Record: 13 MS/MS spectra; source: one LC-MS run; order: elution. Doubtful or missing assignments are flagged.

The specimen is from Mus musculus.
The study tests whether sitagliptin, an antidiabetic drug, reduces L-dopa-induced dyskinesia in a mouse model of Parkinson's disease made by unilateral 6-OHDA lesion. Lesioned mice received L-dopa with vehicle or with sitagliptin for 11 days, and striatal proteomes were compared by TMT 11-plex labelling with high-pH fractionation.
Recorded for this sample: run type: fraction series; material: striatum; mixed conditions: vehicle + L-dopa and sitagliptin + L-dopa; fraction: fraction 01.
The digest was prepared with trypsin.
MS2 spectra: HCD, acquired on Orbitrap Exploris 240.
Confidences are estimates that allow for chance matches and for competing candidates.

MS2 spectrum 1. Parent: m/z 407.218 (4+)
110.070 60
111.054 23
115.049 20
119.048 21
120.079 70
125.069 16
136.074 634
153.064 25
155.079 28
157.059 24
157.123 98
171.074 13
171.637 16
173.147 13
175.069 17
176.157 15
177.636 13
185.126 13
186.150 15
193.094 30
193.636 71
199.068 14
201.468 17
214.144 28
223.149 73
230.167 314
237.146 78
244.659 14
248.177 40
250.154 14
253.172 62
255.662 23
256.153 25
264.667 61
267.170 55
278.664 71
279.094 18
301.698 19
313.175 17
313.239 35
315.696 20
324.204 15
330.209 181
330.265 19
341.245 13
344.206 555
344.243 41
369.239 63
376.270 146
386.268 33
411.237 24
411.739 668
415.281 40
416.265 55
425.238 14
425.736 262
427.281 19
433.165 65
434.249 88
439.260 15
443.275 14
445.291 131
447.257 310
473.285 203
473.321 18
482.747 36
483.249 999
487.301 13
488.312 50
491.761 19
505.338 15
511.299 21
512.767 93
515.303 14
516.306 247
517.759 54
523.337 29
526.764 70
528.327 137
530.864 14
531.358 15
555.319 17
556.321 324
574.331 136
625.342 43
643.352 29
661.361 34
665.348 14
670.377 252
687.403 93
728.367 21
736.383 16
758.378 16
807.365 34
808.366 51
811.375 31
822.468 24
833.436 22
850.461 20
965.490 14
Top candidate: [TMT6plex]-RFPGYDSES[Dehydrated]K[TMT6plex] (prob. 90%)
Fragment matches: y1 (376.27), y2 (445.29), y2²⁺ (223.15), y3 (574.33), y4 (661.36), b1 (386.27), b1²⁺ (193.64), b2²⁺ (267.17), b3²⁺ (315.70), b4 (687.40), b4²⁺ (344.21), b5 (850.46), b5²⁺ (425.74), b6 (965.49), b6²⁺ (483.25), b7²⁺ (526.76), y2-H2O (427.28), y2-H2O²⁺ (214.14), y3-H2O (556.32), y3-H2O²⁺ (278.66), y4-H2O (643.35), y5-H2O (758.38), b2-NH3 (516.31), b4-NH3 (670.38), b5-NH3 (833.44), b7-H2O²⁺ (517.76), a2 (505.34), a5 (822.47), int. PG (155.08), int. ES[Dehydrated]-CO (171.07), int. ES[Dehydrated] (199.07), int. YD (279.09), int. PGYD (433.17), immonium F (120.08), immonium Y (136.07), whole tag (230.17)

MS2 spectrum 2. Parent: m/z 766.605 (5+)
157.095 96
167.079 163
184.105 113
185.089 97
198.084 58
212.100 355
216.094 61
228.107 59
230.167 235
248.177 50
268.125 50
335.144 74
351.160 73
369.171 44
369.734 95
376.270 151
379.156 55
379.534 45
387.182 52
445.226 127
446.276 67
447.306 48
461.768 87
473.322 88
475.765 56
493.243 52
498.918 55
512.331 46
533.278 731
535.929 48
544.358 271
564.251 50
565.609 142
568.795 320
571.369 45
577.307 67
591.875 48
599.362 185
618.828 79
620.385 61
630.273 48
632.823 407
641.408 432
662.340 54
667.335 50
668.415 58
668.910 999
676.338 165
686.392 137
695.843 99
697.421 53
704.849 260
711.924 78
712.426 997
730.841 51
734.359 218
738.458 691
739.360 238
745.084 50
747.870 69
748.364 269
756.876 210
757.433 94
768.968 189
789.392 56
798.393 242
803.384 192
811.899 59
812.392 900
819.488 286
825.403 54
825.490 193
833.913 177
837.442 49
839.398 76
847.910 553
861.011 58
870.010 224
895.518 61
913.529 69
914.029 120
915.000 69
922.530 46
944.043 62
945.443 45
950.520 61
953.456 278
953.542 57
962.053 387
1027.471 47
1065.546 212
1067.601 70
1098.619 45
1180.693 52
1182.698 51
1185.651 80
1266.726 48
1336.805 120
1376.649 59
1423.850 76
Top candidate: [TMT6plex]-REHANIDAQSGSQAPNPSTTISPGK[TMT6plex]SPPPAK[TMT6plex] with an M+1 precursor (prob. 90%) / [TMT6plex]-REHANIDAQSGSQAPN[Deamidated]PSTTISPGK[TMT6plex]SPPPAK[TMT6plex] (prob. 5%)
Fragment matches, taking the likeliest candidate: y1 (376.27), y2 (447.31), y3 (544.36), y4 (641.41), y5 (738.46), y5²⁺ (369.73), y6 (825.49), y7²⁺ (591.88), y8²⁺ (620.39), y9 (1336.81), y9²⁺ (668.91), y9³⁺ (446.28), y10 (1423.85), y10²⁺ (712.43), y11²⁺ (768.97), y12²⁺ (819.49), y13²⁺ (870.01), y14²⁺ (913.53), y15²⁺ (962.05), y17²⁺ (1067.60), b5 (837.44), b6 (950.52), b6²⁺ (475.77), b7 (1065.55), b7²⁺ (533.28), b8²⁺ (568.80), b8³⁺ (379.53), b9²⁺ (632.82), b10²⁺ (676.34), b11²⁺ (704.85), b12²⁺ (748.36), b13²⁺ (812.39), b14²⁺ (847.91), b14³⁺ (565.61), b16²⁺ (953.46), y13-H2O²⁺ (861.01), y15-NH3²⁺ (953.54), b10-H2O²⁺ (667.34), b11-H2O²⁺ (695.84), b12-H2O²⁺ (739.36), b13-H2O²⁺ (803.38), b14-NH3²⁺ (839.40), a6 (922.53), int. PS-CO (157.10), int. PS-H2O (167.08), int. PN-CO (184.11), int. PS (185.09), int. QS-H2O (198.08), int. PN (212.10), int. QS (216.09), int. PSTT (387.18), int. PGK[TMT6plex] (512.33), int. SPGK[TMT6plex] (599.36), whole tag (230.17), y14²⁺ isotope (914.03)

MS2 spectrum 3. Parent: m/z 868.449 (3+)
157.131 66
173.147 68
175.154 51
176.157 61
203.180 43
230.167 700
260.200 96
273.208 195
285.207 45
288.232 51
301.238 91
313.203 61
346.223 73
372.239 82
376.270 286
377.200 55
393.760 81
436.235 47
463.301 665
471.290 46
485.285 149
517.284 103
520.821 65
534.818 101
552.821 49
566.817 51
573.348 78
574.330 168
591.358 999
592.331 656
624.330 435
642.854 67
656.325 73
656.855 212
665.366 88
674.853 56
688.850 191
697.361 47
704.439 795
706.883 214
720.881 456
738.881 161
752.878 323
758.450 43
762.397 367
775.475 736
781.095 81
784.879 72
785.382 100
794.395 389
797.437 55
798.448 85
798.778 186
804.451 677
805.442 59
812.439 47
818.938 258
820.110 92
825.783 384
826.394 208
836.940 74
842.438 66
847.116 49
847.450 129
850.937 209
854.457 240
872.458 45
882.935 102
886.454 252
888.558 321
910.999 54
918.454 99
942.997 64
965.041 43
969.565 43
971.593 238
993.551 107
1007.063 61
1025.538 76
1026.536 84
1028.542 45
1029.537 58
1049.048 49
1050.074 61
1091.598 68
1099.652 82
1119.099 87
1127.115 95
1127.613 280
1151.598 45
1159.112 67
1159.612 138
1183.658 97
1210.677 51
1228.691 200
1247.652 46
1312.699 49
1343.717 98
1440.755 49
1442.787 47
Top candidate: [TMT6plex]-M[Dioxidation]SMK[TMT6plex]EVDEQM[Oxidation]LAIQSK[TMT6plex] (prob. 30%) / [TMT6plex]-MSM[Dioxidation]K[TMT6plex]EVDEQM[Oxidation]LAIQSK[TMT6plex] (prob. 10%) / anything else (prob. 60%)
Fragment matches, taking the likeliest candidate: y1 (376.27), y2 (463.30), y3 (591.36), y4 (704.44), y5 (775.48), y6 (888.56), b7²⁺ (656.33), b9²⁺ (784.88), y3-H2O (573.35), y3-NH3 (574.33), y5-NH3 (758.45), y7-CH4SO (971.59), y8-CH4SO (1099.65), y9-CH4SO (1228.69), y10-CH4SO (1343.72), y11-CH4SO (1442.79), prec-CH4SO³⁺ (847.12), whole tag (230.17), b9²⁺ isotope (785.38), prec-CH4SO³⁺ isotope (847.45)

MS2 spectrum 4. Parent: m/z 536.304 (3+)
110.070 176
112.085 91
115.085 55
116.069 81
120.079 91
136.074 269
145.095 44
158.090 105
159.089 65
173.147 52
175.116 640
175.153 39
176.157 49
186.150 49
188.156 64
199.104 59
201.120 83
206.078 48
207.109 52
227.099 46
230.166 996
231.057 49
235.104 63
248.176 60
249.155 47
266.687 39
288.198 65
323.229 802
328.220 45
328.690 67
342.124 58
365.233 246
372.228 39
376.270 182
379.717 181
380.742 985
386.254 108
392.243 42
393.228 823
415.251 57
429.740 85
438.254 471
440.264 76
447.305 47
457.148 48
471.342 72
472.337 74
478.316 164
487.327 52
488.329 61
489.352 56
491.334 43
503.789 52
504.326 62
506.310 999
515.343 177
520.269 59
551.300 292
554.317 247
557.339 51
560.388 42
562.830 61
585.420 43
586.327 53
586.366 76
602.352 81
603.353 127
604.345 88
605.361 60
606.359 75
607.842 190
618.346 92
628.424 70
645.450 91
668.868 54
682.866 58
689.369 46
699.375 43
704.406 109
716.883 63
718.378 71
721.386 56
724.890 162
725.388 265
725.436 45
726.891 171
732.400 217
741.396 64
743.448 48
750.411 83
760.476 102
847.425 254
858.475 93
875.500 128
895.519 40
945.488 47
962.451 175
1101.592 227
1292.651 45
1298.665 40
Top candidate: [TMT6plex]-YLPEN[Deamidated]DLK[TMT6plex]R (prob. 99%)
Fragment matches: y1 (175.12), y2²⁺ (266.69), y3 (645.45), y3²⁺ (323.23), y4 (760.48), y4²⁺ (380.74), y5 (875.50), y5²⁺ (438.25), y7 (1101.59), y7²⁺ (551.30), y8²⁺ (607.84), b1 (393.23), b2 (506.31), b4 (732.40), b5 (847.43), b6 (962.45), y1-NH3 (158.09), y2-NH3 (515.34), y3-NH3 (628.42), y4-NH3 (743.45), y4-NH3²⁺ (372.23), y5-NH3 (858.48), y5-NH3²⁺ (429.74), a1 (365.23), a2 (478.32), a4 (704.41), int. PE-CO (199.10), int. PE (227.10), int. N[Deamidated]D (231.06), int. PEN[Deamidated] (342.12), int. PEN[Deamidated]D (457.15), int. LK[TMT6plex] (471.34), int. DLK[TMT6plex] (586.37), immonium R-NH3 (112.09), immonium Y (136.07), whole tag (230.17)

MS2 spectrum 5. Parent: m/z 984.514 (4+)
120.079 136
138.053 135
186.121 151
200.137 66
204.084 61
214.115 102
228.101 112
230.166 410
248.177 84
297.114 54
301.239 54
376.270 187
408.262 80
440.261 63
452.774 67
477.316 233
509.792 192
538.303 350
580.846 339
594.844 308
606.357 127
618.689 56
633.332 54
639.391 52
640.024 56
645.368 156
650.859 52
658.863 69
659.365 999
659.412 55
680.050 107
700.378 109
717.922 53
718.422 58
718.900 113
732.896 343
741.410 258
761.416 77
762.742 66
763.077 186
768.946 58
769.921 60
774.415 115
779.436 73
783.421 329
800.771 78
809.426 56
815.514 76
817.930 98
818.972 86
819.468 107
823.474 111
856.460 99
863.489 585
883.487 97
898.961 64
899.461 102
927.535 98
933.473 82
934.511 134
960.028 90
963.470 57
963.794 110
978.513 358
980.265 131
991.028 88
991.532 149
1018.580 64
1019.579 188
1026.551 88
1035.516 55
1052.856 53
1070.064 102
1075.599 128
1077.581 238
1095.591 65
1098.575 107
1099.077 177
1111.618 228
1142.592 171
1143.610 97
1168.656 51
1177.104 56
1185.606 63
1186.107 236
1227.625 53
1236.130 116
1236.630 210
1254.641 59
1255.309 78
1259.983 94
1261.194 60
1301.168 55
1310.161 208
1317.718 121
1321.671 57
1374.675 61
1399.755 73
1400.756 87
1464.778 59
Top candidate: [TMT6plex]-TK[TMT6plex]SENGLEFTSSGSANTETTK[TMT6plex]VN[Deamidated]GSLETK[TMT6plex] (prob. 99%)
Fragment matches: y1 (376.27), y2 (477.32), y3 (606.36), y6 (863.49), y7 (978.51), y8 (1077.58), y9²⁺ (717.92), y11²⁺ (818.97), y12²⁺ (883.49), y14²⁺ (991.03), y15²⁺ (1026.55), y16²⁺ (1070.06), y17²⁺ (1098.58), y19²⁺ (1185.61), y20²⁺ (1236.13), b4²⁺ (452.77), b5 (1018.58), b5²⁺ (509.79), b6 (1075.60), b6²⁺ (538.30), b7²⁺ (594.84), b8 (1317.72), b8²⁺ (659.37), b9 (1464.78), b9²⁺ (732.90), b10²⁺ (783.42), b13²⁺ (898.96), y20-NH3²⁺ (1227.63), b10-H2O²⁺ (774.42), b11-H2O²⁺ (817.93), b14-H2O²⁺ (933.47), prec-NH3⁴⁺ (980.27), immonium F (120.08), whole tag (230.17), y9²⁺ isotope (718.42), y11²⁺ isotope (819.47), b13²⁺ isotope (899.46), y14²⁺ isotope (991.53), y17²⁺ isotope (1099.08), y20²⁺ isotope (1236.63)

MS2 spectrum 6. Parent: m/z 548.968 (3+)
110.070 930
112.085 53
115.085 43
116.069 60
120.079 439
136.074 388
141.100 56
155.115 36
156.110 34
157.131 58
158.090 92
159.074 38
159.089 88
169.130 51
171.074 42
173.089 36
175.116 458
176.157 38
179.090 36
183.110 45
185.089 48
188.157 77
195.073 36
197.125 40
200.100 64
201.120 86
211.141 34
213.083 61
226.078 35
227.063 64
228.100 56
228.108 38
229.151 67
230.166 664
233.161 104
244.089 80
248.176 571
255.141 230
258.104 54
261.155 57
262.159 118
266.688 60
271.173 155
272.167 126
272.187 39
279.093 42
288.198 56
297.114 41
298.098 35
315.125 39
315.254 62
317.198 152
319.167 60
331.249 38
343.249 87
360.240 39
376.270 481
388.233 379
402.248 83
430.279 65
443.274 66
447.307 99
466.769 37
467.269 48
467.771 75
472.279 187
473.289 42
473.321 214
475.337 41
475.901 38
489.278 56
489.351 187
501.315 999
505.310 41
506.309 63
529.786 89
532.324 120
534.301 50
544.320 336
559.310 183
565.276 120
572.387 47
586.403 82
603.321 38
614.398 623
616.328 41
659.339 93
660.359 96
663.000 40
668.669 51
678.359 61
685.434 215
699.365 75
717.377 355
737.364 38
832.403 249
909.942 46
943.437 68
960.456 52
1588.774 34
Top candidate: [TMT6plex]-SALLAQN[Deamidated]GTSSLPR (prob. 90%)
Fragment matches: y1 (175.12), y2 (272.17), y4 (472.28), y5 (559.31), y6 (660.36), y7 (717.38), y8 (832.40), y9 (960.46), b1 (317.20), b2 (388.23), b3 (501.32), b4 (614.40), b5 (685.43), y1-NH3 (158.09), y2-NH3 (255.14), y7-H2O (699.37), y9-NH3 (943.44), a2 (360.24), a3 (473.32), a4 (586.40), int. AQN[Deamidated] (315.13), immonium R-NH3 (112.09), whole tag (230.17)

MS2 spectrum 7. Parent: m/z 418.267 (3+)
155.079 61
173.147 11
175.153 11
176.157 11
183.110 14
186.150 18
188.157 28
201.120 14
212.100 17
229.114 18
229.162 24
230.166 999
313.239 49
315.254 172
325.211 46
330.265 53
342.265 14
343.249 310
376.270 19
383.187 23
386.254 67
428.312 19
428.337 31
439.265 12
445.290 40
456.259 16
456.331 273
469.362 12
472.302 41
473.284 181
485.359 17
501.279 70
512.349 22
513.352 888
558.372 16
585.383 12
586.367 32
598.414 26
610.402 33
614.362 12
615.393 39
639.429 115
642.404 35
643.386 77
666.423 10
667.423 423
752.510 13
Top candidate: [TMT6plex]-ILGPGLN[Ammonia-loss]K[TMT6plex] (prob. 75%) / anything else (prob. 25%)
Fragment matches: y1 (376.27), y2 (473.28), y3 (586.37), y4 (643.39), b1 (343.25), b2 (456.33), b3 (513.35), b4 (610.40), b5 (667.42), y2-NH3 (456.26), a1 (315.25), a2 (428.34), a3 (485.36), a5 (639.43), int. GP (155.08), int. GPG (212.10), whole tag (230.17)

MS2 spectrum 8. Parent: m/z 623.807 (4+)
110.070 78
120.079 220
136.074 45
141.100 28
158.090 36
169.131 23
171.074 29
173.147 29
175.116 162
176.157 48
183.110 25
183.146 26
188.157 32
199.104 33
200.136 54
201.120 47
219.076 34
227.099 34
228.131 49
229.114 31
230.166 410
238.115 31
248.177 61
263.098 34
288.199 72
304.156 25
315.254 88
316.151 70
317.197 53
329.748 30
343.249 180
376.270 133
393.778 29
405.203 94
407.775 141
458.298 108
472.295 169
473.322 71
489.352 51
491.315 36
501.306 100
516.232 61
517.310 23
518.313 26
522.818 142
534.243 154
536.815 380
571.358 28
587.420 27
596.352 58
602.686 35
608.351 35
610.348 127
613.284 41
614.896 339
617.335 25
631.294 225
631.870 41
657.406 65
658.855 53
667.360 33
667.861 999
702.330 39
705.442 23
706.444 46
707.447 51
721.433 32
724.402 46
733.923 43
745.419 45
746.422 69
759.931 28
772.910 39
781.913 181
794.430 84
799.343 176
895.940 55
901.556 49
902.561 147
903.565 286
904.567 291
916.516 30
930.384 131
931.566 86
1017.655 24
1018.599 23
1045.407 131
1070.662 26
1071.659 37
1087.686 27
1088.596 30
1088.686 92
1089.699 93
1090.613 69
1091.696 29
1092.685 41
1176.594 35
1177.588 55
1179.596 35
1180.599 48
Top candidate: [TMT6plex]-K[TMT6plex]VQEEFDIDMD[Dehydrated]APETER (prob. 90%)
Fragment matches: y1 (175.12), y2 (304.16), y3 (405.20), y4 (534.24), y5 (631.29), y5²⁺ (316.15), y6 (702.33), y7 (799.34), y8 (930.38), y9 (1045.41), b1 (587.42), b3²⁺ (407.78), b4²⁺ (472.30), b5²⁺ (536.82), b6²⁺ (610.35), b7²⁺ (667.86), b8²⁺ (724.40), b9²⁺ (781.91), b11²⁺ (895.94), y1-NH3 (158.09), y4-H2O (516.23), y5-H2O (613.28), b7-H2O²⁺ (658.86), b9-H2O²⁺ (772.91), int. PE-CO (199.10), int. VQ-CO (200.14), int. DI-CO (201.12), int. PE (227.10), int. VQ (228.13), int. DI (229.11), int. FD (263.10), immonium F (120.08), whole tag (230.17)

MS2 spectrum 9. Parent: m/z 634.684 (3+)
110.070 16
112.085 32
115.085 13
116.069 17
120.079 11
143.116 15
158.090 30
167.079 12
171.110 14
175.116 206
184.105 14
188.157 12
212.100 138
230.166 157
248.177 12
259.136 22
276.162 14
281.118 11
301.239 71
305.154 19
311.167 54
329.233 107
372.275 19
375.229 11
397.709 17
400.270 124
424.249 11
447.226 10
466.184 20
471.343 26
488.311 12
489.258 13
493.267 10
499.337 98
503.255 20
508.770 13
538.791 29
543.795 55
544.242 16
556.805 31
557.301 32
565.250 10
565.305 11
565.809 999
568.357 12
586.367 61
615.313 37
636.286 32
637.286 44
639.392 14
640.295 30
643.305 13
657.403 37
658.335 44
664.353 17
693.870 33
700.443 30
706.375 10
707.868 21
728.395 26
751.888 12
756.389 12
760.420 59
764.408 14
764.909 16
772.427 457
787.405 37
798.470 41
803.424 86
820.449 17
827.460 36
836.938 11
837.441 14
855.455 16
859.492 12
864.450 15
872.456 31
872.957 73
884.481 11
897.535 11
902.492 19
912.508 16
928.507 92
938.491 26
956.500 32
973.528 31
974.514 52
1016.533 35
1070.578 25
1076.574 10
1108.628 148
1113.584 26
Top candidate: [TMT6plex]-VAVSADPNVPNVIVTR plus a sodium ion in place of a proton (+21.982 Da), site not determined (prob. 90%)
Fragment matches: y1 (175.12), y2 (276.16), y3 (375.23), y4 (488.31), y7 (798.47), y8 (897.54), y10 (1108.63), y14²⁺ (751.89), y15²⁺ (787.41), b1 (329.23), b2 (400.27), b3 (499.34), b4 (586.37), b5 (657.40), y1-NH3 (158.09), y2-NH3 (259.14), b4-H2O (568.36), b5-H2O (639.39), a1 (301.24), a2 (372.28), a3 (471.34), int. PNV (311.17), int. PNVI (424.25), immonium R-NH3 (112.09), whole tag (230.17)

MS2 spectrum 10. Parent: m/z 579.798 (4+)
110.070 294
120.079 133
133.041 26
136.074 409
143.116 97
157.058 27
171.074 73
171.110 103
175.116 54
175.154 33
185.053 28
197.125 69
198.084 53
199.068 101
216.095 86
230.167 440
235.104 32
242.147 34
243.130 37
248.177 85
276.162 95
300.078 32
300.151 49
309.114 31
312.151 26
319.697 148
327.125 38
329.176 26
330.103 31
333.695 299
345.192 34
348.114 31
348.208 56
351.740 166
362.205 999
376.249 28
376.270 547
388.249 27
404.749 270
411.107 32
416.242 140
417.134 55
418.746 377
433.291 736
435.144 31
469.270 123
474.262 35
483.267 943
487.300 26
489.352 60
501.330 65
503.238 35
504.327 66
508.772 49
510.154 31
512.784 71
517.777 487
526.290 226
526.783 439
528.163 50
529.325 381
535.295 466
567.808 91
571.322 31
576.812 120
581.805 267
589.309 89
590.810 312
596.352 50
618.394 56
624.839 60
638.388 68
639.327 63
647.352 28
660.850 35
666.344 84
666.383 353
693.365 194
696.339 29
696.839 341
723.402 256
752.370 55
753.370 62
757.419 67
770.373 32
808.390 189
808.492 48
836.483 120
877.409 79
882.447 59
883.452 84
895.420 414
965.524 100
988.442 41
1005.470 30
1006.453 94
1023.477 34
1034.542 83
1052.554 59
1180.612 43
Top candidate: [TMT6plex]-WLHGLESQIQSDD[Dehydrated]YGK[TMT6plex] (prob. 85%) / anything else (prob. 15%)
Fragment matches: y1 (376.27), y2 (433.29), y3 (596.35), y4 (693.37), y5 (808.39), y6 (895.42), y7 (1023.48), b1 (416.24), b2 (529.33), b3 (666.38), b3²⁺ (333.70), b4 (723.40), b4²⁺ (362.21), b5 (836.48), b5²⁺ (418.75), b6 (965.52), b6²⁺ (483.27), b7 (1052.55), b7²⁺ (526.78), b8 (1180.61), b8²⁺ (590.81), b9²⁺ (647.35), y6-H2O (877.41), y7-H2O (1005.47), y7-NH3 (1006.45), y7-H2O²⁺ (503.24), b6-H2O²⁺ (474.26), b7-H2O (1034.54), b7-H2O²⁺ (517.78), b8-H2O²⁺ (581.81), a1 (388.25), a2 (501.33), a3 (638.39), a5 (808.49), int. GL-CO (143.12), int. GL (171.11), int. SQ-H2O (198.08), int. SQ (216.10), int. QI (242.15), int. LE (243.13), int. SDD[Dehydrated] (300.08), int. GLE (300.15), int. SQI (329.18), immonium H (110.07), immonium Y (136.07), whole tag (230.17)

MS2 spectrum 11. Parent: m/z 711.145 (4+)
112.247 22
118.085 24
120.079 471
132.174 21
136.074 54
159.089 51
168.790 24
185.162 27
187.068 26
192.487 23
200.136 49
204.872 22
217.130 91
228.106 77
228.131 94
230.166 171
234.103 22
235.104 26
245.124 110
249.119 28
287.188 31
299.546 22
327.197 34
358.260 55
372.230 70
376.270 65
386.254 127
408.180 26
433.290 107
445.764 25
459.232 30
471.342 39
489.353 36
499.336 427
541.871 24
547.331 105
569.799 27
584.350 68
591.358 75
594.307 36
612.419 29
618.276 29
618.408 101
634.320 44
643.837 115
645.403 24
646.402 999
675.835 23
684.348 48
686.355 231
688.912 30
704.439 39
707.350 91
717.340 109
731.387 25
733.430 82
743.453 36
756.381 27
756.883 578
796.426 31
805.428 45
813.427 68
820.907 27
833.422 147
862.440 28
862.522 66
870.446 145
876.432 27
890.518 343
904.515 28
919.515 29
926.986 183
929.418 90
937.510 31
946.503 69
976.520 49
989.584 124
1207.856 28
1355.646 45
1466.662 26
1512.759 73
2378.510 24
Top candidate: [TMT6plex]-GVLFPFVLNLPEK[TMT6plex]PDRGEQ[Deamidated]GAV (prob. 95%)
Fragment matches: y1 (118.09), y7 (717.34), y9 (929.42), y10²⁺ (643.84), y12 (1512.76), y12²⁺ (756.88), y13²⁺ (813.43), y14²⁺ (870.45), y15²⁺ (926.99), y16²⁺ (976.52), b1 (287.19), b2 (386.25), b3 (499.34), b4 (646.40), b5 (743.45), b6 (890.52), b7 (989.58), y3-H2O (228.13), a2 (358.26), a3 (471.34), a4 (618.41), a6 (862.52), int. GE (187.07), int. FP-CO (217.13), int. FP (245.12), int. VLN (327.20), int. PEK[TMT6plex] (584.35), int. PEK[TMT6plex]PD (796.43), immonium F (120.08), whole tag (230.17)

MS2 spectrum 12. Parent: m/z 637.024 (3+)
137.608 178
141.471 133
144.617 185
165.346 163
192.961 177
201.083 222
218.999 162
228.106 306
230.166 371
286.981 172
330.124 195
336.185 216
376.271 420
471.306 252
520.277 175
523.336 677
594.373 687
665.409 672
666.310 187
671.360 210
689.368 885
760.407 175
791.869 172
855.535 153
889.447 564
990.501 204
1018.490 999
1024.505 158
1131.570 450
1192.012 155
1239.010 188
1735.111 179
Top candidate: [TMT6plex]-IQW[Dioxidation]AEELIAAFK[TMT6plex] (prob. 90%)
Fragment matches: y1 (376.27), y2 (523.34), y3 (594.37), y4 (665.41), b2 (471.31), b3 (689.37), b4 (760.41), b5 (889.45), b6 (1018.49), b7 (1131.57), b3-H2O (671.36), int. AE (201.08), int. AEE (330.12), whole tag (230.17)

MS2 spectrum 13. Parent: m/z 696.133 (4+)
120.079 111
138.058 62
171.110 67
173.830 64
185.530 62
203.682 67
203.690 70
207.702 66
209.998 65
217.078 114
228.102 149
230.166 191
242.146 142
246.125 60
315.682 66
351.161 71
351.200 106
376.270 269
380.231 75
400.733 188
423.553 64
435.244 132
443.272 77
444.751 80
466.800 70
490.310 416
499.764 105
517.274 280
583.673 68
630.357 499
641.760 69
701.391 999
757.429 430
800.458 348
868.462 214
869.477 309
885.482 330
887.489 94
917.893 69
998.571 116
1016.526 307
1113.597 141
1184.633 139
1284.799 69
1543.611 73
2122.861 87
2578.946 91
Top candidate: [TMT6plex]-ASELAVSEVAGLLQADLQN[Ammonia-loss]GLNK[TMT6plex] (prob. 70%) / anything else (prob. 30%)
Fragment matches: y1 (376.27), y2 (490.31), y5 (757.43), y6 (885.48), y7 (998.57), y8 (1113.60), y9 (1184.63), b3 (517.27), b4 (630.36), b5 (701.39), b6 (800.46), b7 (887.49), b8 (1016.53), y6-NH3 (868.46), b7-H2O (869.48), int. AV (171.11), int. SE (217.08), int. LQ (242.15), whole tag (230.17)